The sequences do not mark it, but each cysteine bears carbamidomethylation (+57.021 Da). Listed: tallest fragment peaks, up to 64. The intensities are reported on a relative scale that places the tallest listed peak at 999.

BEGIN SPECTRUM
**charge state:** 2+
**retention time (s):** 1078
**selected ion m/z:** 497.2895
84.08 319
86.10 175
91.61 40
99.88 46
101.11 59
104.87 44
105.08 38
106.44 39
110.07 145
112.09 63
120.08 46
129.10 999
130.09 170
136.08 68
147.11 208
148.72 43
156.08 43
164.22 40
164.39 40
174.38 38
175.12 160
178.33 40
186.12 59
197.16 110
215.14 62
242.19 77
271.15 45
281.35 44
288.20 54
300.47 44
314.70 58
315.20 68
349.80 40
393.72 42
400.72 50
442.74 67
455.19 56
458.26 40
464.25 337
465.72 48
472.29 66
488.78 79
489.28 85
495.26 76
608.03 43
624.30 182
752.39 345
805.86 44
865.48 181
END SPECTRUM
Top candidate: KIKEGSGFK
P(correct): 0.99
PTMs: none | Elemental formula: C45H76N12O13 | Calculated mass: 992.5655 Da | Error: -1.0 ppm | Cleavages seen: 5 of 8 | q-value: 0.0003 | Order not shown by the fragments: G5-F8
Ions assigned: K-NH3 immonium at 84.08; L/I immonium at 86.10; a(1) at 101.11; F immonium at 120.08; y(1)-H2O at 129.10; y(1)-NH3 at 130.09; y(1) at 147.11; b(2) at 242.19; prec-NH3++ at 488.78; prec-NH3++ 13C at 489.28; y(5) at 495.26; y(6) at 624.30; y(7) at 752.39; y(8) at 865.48

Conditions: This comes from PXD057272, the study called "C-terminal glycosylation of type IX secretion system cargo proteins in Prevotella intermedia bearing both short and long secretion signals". The specimen is from Prevotella intermedia ATCC 25611 = DSM 20706. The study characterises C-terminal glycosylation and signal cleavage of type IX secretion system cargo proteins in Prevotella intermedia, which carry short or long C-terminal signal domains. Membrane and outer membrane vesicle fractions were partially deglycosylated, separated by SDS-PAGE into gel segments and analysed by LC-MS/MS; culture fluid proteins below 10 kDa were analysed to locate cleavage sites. Protein cleavage by trypsin. Note that the instrument was Orbitrap Fusion Lumos.